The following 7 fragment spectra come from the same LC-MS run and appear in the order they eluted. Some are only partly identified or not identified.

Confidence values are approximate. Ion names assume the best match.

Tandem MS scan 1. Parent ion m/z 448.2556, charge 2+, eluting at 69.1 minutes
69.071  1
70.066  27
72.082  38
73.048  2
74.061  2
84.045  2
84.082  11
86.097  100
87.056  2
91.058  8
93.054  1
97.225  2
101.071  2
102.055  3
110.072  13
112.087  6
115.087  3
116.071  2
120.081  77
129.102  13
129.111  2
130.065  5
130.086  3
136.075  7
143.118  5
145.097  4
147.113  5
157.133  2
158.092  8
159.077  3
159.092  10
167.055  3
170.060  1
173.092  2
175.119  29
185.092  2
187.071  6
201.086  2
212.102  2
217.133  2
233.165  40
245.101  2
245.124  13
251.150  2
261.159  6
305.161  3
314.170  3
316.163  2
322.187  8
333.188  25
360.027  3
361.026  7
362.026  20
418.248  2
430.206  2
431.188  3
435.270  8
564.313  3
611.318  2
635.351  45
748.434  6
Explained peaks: 84.045 (immonium E-H2O), 86.097 (immonium L/I), 102.055 (immonium E), 112.087 (immonium R-NH3), 120.081 (immonium F), 158.092 (y(1)-NH3), 173.092 (internal-AE-CO), 175.119 (y(1)), 201.086 (internal-AE), 233.165 (a(2)), 261.159 (b(2)), 305.161 (y(2)-NH3), 314.170 (internal-IAE), 322.187 (y(2)), 418.248 (y(3)-NH3), 435.270 (y(3)), 564.313 (y(4)), 635.351 (y(5)), 748.434 (y(6))
Potential peptides:
  FIAELFR, confident

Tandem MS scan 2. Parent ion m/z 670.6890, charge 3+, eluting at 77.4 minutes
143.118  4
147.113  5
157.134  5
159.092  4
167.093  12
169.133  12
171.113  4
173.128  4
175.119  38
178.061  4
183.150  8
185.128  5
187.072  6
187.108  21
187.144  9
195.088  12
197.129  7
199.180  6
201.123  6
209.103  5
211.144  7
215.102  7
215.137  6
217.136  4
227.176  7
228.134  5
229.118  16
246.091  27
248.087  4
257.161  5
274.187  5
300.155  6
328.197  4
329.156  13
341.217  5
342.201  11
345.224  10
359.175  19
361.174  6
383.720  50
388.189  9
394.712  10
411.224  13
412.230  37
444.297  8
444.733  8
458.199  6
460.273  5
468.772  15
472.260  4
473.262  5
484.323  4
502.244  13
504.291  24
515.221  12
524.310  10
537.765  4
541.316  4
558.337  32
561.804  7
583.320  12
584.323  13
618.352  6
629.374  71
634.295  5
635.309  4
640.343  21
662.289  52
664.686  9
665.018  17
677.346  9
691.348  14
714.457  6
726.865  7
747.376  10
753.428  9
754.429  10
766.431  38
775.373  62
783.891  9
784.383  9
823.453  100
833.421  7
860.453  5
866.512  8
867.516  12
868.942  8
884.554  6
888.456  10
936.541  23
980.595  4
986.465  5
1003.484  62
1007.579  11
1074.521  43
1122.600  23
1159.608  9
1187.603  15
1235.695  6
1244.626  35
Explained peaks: 143.118 (internal-LG-CO), 157.134 (internal-AL-CO), 167.093 (internal-GH-CO), 171.113 (internal-LG), 175.119 (y(1)), 185.128 (internal-AL), 187.072 (internal-EG), 195.088 (internal-GH), 199.180 (internal-LL-CO), 201.123 (internal-LD-CO), 209.103 (internal-HA), 227.176 (internal-LL), 229.118 (internal-LD), 257.161 (y(2)-NH3), 274.187 (y(2)), 300.155 (internal-LDA), 328.197 (y(3)-NH3), 329.156 (b(3)), 342.201 (internal-LLD), 345.224 (y(3)), 383.720 (y(7)(2+)), 388.189 (b(7)(2+)), 412.230 (y(8)(2+)), 444.297 (y(4)), 444.733 (b(8)(2+)), 458.199 (b(4)), 468.772 (y(9)(2+)), 502.244 (b(9)(2+)), 504.291 (y(10)(2+)), 515.221 (b(5)), 537.765 (b(10)(2+)), 558.337 (y(5)), 561.804 (y(11)(2+)), 618.352 (y(12)(2+)), 629.374 (y(6)), 634.295 (a(6)), 662.289 (b(6)), 664.686 (p-H2O(3+)), 665.018 (p-NH3(3+)), 691.348 (b(13)(2+)), 726.865 (b(14)(2+)), 747.376 (a(7)), 766.431 (y(7)), 775.373 (b(7)), 783.891 (b(15)(2+)), 823.453 (y(8)), 833.421 (b(16)(2+)), 868.942 (b(17)(2+)), 888.456 (b(8)), 936.541 (y(9)), 986.465 (b(9)-NH3), 1003.484 (b(9)), 1007.579 (y(10)), 1074.521 (b(10)), 1122.600 (y(11)), 1159.608 (a(11)), 1187.603 (b(11)), 1235.695 (y(12)), 1244.626 (b(12))
Potential peptides:
  RGDEGFLLDALGHANVAVR, confident
Likely co-fragmented peptide: MNLILLGPPNAGK, 2+, precursor 669.38. Ions: 147.113 (y(1)), 246.091 (b(2)), 359.175 (b(3)), 472.260 (b(4)), 583.320 (y(6)), 640.343 (y(7)), 753.428 (y(8)), 866.512 (y(9))

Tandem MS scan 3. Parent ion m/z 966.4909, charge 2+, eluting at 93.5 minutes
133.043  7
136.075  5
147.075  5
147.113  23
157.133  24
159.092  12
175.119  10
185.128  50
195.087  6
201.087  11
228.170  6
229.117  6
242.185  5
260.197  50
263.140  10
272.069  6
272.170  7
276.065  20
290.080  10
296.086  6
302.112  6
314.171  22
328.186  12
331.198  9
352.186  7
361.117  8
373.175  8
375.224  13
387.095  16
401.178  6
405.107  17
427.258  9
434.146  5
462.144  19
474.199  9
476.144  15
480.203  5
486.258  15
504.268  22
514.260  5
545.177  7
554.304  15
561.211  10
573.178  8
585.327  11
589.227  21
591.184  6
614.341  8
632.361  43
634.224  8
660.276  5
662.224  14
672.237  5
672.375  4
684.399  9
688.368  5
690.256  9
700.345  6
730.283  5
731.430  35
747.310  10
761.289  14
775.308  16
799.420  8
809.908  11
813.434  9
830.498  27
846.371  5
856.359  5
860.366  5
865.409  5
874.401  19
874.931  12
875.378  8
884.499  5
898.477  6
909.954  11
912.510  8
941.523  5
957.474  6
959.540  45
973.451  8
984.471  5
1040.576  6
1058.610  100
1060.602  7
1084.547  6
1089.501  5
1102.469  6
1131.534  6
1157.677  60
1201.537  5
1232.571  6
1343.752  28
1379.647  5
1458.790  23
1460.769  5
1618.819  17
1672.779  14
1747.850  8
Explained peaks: 133.043 (immonium C(cam)), 147.113 (y(1)), 157.133 (a(2)), 159.092 (immonium W), 185.128 (b(2)), 201.087 (internal-AE), 228.170 (internal-VK), 229.117 (internal-VE), 242.185 (y(2)-H2O), 260.197 (y(2)), 272.069 (internal-EC[Carbamidomethyl]-H2O), 276.065 (internal-C[Carbamidomethyl]D), 290.080 (internal-EC[Carbamidomethyl]), 302.112 (internal-DW), 314.171 (b(3)), 328.186 (internal-VVE), 361.117 (internal-AEC[Carbamidomethyl]), 373.175 (internal-KED), 375.224 (y(3)), 387.095 (internal-EC[Carbamidomethyl]D-H2O), 405.107 (internal-EC[Carbamidomethyl]D), 427.258 (internal-VVEV), 462.144 (internal-C[Carbamidomethyl]DW), 474.199 (b(4)), 476.144 (internal-AEC[Carbamidomethyl]D), 486.258 (y(4)-H2O), 504.268 (y(4)), 561.211 (internal-C[Carbamidomethyl]DWV), 589.227 (b(5)), 591.184 (internal-EC[Carbamidomethyl]DW), 614.341 (y(5)-H2O), 632.361 (y(5)), 672.375 (y(11)(2+)), 731.430 (y(6)), 747.310 (a(6)), 775.308 (b(6)), 809.908 (y(13)(2+)), 830.498 (y(7)), 856.359 (b(7)-H2O), 909.954 (y(15)(2+)), 941.523 (y(8)-H2O), 957.474 (p-H2O(2+)), 959.540 (y(8)), 973.451 (b(8)), 1058.610 (y(9)), 1157.677 (y(10)), 1201.537 (b(10)), 1343.752 (y(11)), 1458.790 (y(12)), 1618.819 (y(13)), 1672.779 (b(14)), 1747.850 (y(14))
Potential peptides:
  IAEC[Carbamidomethyl]DWVVEVVKEDLK, confident

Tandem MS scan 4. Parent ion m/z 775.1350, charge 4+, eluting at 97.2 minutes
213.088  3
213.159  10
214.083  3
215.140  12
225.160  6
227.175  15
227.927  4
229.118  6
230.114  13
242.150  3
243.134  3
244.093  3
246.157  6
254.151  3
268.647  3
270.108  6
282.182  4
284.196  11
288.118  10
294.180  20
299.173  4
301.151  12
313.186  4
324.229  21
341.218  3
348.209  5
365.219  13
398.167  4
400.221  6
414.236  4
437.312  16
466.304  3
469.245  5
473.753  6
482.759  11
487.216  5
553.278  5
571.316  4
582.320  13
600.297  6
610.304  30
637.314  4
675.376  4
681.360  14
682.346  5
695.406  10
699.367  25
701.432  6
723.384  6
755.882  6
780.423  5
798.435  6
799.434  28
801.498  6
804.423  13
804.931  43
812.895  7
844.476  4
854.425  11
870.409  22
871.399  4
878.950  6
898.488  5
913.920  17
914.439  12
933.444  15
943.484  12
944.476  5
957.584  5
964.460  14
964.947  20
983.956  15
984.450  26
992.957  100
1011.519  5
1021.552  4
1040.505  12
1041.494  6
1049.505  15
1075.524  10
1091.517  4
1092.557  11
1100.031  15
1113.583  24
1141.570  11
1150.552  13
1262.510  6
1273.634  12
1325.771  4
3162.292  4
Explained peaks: 213.159 (internal-LV), 215.140 (internal-TL), 230.114 (internal-TQ), 243.134 (internal-LE), 270.108 (b(3)-H2O), 284.196 (internal-ALV), 288.118 (b(3)), 294.180 (y(2)), 301.151 (internal-TQA), 313.186 (internal-QAL), 365.219 (y(3)), 398.167 (b(4)-H2O), 414.236 (internal-TQAL), 487.216 (b(5)), 553.278 (y(5)), 600.297 (b(6)), 610.304 (y(6)), 681.360 (b(7)-H2O), 682.346 (b(7)-NH3), 699.367 (b(7)), 723.384 (y(7)), 780.423 (b(8)-H2O), 798.435 (b(8)), 812.895 (y(14)(2+)), 854.425 (y(8)), 870.409 (y(15)(2+)), 913.920 (y(16)(2+)), 964.460 (y(17)(2+)), 983.956 (y(18)-H2O(2+)), 984.450 (y(18)-NH3(2+)), 992.957 (y(18)(2+)), 1040.505 (y(19)-H2O(2+)), 1049.505 (y(19)(2+)), 1091.517 (y(20)-NH3(2+)), 1100.031 (y(20)(2+)), 1150.552 (y(21)(2+))
Potential peptides:
  GETQALVVTTLGTSDDEQRLEMLGGMAFK, confident

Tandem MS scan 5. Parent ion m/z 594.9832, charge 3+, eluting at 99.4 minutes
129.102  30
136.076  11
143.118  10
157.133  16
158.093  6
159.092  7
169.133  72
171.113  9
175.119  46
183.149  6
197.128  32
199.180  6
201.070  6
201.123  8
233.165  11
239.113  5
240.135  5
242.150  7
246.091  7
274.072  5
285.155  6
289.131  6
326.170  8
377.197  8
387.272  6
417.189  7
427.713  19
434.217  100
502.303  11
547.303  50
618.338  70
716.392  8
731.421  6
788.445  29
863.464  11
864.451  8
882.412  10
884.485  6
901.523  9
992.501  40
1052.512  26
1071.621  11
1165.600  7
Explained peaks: 143.118 (internal-GL-CO), 158.093 (y(1)-NH3), 171.113 (internal-GL), 175.119 (y(1)), 239.113 (internal-TH), 242.150 (internal-GLA), 289.131 (y(2)-NH3), 377.197 (y(3)), 417.189 (y(4)-NH3), 434.217 (y(4)), 547.303 (y(5)), 618.338 (y(6)), 731.421 (y(7)), 788.445 (y(8)), 882.412 (b(8)), 884.485 (y(9)-NH3), 901.523 (y(9)), 1052.512 (b(10)), 1071.621 (y(11)), 1165.600 (b(11))
Potential peptides:
  MDNLTHGLLGLAIGAMR, confident

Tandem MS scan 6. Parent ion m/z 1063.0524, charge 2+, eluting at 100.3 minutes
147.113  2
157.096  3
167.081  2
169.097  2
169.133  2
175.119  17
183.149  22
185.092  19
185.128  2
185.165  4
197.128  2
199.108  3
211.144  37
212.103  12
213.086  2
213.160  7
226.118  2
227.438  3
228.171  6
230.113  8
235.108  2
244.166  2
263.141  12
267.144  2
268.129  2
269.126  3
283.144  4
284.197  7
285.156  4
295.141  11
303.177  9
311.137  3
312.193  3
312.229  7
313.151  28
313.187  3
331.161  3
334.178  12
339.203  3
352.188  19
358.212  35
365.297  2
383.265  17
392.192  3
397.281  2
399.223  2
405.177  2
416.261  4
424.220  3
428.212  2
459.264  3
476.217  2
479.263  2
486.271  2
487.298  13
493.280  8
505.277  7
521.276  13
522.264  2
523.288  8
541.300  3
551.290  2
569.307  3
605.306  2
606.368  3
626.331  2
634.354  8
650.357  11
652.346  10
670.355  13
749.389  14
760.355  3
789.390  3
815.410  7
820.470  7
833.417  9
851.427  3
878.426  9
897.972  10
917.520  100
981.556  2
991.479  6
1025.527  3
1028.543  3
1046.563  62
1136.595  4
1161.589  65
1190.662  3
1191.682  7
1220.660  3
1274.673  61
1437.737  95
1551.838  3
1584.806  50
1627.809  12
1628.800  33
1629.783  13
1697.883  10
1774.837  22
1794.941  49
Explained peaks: 175.119 (y(1)), 183.149 (internal-PL-CO), 185.128 (internal-AL), 199.108 (internal-TP), 211.144 (internal-PL), 212.103 (b(3)-H2O), 230.113 (b(3)), 235.108 (internal-YA), 283.144 (internal-FY-CO), 303.177 (y(2)), 311.137 (internal-FY), 312.193 (internal-TPL), 313.151 (b(4)-H2O), 313.187 (internal-ALQ), 331.161 (b(4)), 334.178 (internal-GLY), 358.212 (internal-PLF), 416.261 (y(3)), 424.220 (internal-LFY), 428.212 (b(5)), 487.298 (y(4)), 521.276 (internal-PLFY), 523.288 (b(6)-H2O), 541.300 (b(6)), 650.357 (y(5)), 670.355 (b(7)-H2O), 749.389 (internal-PLFYLD), 820.470 (y(7)), 833.417 (b(8)-H2O), 851.427 (b(8)), 897.972 (y(15)(2+)), 917.520 (y(8)), 1028.543 (y(9)-H2O), 1046.563 (y(9)), 1161.589 (y(10)), 1274.673 (y(11)), 1437.737 (y(12)), 1584.806 (y(13)), 1697.883 (y(14)), 1794.941 (y(15))
Potential peptides:
  AGTTPLFYLDEPGLYALQR, confident

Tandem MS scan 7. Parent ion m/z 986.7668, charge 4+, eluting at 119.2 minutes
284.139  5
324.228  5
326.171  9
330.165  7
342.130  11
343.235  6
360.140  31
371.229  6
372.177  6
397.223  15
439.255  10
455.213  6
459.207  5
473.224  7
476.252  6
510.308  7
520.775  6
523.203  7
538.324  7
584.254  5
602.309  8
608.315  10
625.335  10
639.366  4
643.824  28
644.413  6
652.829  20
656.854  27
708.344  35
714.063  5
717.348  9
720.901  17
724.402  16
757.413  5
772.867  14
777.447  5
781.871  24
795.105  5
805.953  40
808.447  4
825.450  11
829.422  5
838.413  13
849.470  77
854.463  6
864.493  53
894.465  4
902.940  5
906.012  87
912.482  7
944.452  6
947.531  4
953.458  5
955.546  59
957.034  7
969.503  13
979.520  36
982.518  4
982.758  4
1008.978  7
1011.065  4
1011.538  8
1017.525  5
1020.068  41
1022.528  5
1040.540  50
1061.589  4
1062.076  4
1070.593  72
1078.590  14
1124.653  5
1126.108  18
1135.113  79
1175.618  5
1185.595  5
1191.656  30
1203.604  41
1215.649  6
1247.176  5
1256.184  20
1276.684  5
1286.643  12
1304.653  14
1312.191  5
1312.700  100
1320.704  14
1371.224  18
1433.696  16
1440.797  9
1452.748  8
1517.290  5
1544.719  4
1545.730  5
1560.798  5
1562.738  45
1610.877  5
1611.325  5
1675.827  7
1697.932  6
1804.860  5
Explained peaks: 284.139 (b(2)), 330.165 (internal-TEV), 342.130 (internal-TEE-H2O), 360.140 (internal-TEE), 371.229 (internal-ISGL), 372.177 (internal-EEI), 397.223 (b(3)), 459.207 (internal-ETEV), 473.224 (internal-TEEI), 510.308 (b(4)), 523.203 (internal-YTEE), 625.335 (b(5)), 644.413 (y(6)), 656.854 (y(12)(2+)), 714.063 (y(20)(3+)), 720.901 (y(13)(2+)), 724.402 (b(6)), 777.447 (y(14)(2+)), 805.953 (y(15)(2+)), 825.450 (b(7)), 849.470 (y(16)(2+)), 864.493 (y(8)), 894.465 (b(8)-H2O), 906.012 (y(17)(2+)), 912.482 (b(8)), 955.546 (y(18)(2+)), 969.503 (b(9)), 979.520 (y(9)), 1011.065 (y(19)-H2O(2+)), 1020.068 (y(19)(2+)), 1022.528 (b(10)-H2O), 1040.540 (b(10)), 1061.589 (y(20)-H2O(2+)), 1062.076 (y(20)-NH3(2+)), 1070.593 (y(20)(2+)), 1078.590 (y(10)), 1126.108 (y(21)-H2O(2+)), 1135.113 (y(21)(2+)), 1185.595 (b(11)-H2O), 1191.656 (y(22)(2+)), 1203.604 (b(11)), 1215.649 (y(11)), 1247.176 (y(23)-H2O(2+)), 1256.184 (y(23)(2+)), 1286.643 (b(12)-H2O), 1304.653 (b(12)), 1312.191 (y(24)-NH3(2+)), 1312.700 (y(12)), 1320.704 (y(24)(2+)), 1371.224 (y(25)(2+)), 1433.696 (b(13)), 1440.797 (y(13)), 1452.748 (y(26)(2+)), 1544.719 (b(14)-H2O), 1545.730 (b(14)-H2O M+1), 1562.738 (b(14)), 1675.827 (b(15)), 1697.932 (y(16)), 1804.860 (b(16))
Potential peptides:
  PWLLDVTSGAYTEEIETEVISGLKPHVDGYGLTVVR, likely

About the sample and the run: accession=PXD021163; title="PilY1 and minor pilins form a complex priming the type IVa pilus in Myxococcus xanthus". The sample under study is from Myxococcus xanthus DK 1622. The sample: strain: DK1622 derivative. The protease here was trypsin. Recorded on Q Exactive.